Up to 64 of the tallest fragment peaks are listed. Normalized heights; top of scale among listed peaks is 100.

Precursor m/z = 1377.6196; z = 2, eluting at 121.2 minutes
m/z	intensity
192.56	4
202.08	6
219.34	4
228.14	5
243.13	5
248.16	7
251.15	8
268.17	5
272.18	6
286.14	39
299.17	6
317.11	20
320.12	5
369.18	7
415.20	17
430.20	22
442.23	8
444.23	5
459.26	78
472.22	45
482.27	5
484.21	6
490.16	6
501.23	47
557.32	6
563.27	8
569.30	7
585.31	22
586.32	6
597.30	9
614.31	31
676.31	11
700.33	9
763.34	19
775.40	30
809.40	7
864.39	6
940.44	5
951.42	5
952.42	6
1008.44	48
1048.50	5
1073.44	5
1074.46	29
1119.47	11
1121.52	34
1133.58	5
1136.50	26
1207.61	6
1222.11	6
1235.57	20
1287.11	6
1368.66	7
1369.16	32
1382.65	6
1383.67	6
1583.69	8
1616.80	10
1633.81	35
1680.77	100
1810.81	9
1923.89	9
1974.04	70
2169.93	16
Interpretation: DGLWIDMNEPSNFVQGSTSGC[Carbamidomethyl]PNTK [high]
Modified residues: carbamidomethylation on C21
Molecular formula: C116H176N32O42S2
Share of listed intensity explained: 51%
Bonds covered: 15 of 24
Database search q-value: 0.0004
Protein: P-type domain-containing protein (NEMVEDRAFT_v1g165897, A7S392)
Position in protein: 440-464
Species: Nematostella vectensis
Neutral mass: 2753.225 Da
Annotation: 202.08 -> internal SN, 228.14 -> internal VQ, 248.16 -> y2, 286.14 -> b3, 415.20 -> internal WID, 442.23 -> y4-NH3, 444.23 -> a4, 459.26 -> y4, 472.22 -> b4, 490.16 -> internal DMNE, 585.31 -> b5, 676.31 -> y6, 700.33 -> b6, 763.34 -> y7, 864.39 -> y8, 951.42 -> y9, 1008.44 -> y10, 1074.46 -> b9, 1119.47 -> y11-NH3, 1136.50 -> y11, 1235.57 -> y12, 1382.65 -> y13, 1680.77 -> y16, 2169.93 -> y20

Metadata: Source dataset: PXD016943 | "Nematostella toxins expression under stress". Sampled organism(s): Nematostella vectensis. Sample details: material: whole polyps (3 females pooled); strain: North Carolina population; treatment: control (20 °C, normal conditions). Protease for the digest: trypsin. Instrument: Q Exactive (fragmentation by HCD).